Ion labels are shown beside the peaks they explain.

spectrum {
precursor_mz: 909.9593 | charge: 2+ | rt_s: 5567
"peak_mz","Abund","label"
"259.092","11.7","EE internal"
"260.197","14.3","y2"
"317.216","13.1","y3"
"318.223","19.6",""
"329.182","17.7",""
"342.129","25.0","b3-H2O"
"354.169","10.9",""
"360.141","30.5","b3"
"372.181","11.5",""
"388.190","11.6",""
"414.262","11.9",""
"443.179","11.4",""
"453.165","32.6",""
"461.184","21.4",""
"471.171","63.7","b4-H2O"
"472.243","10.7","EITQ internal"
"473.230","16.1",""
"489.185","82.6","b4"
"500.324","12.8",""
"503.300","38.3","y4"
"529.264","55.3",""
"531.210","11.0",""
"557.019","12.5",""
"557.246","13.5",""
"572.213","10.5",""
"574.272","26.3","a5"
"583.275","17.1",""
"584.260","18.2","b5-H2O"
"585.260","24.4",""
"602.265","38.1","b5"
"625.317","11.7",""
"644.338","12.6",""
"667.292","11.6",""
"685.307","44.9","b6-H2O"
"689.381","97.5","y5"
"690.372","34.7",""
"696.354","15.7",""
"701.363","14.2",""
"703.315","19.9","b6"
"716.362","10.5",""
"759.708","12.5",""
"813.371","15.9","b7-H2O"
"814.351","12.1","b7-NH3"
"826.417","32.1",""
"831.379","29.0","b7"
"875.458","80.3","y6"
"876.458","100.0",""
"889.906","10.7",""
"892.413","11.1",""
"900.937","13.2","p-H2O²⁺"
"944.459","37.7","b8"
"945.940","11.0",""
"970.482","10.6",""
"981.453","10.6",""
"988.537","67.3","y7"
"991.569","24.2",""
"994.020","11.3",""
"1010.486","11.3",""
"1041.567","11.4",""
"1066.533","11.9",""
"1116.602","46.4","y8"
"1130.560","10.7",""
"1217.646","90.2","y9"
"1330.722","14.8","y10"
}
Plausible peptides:
1. ETEEITQIWWWGLK, probability 99%
Mods: none
Explained intensity: 57%
Cleavages seen: 10 of 13
Observed mass: 1817.904 Da

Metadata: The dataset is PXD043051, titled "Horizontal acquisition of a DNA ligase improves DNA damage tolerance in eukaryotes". Source organism: Adineta vaga. Sample conditions: material: whole animal soluble protein extract. Proteolysis: trypsin. Acquisition instrument: timsTOF Pro.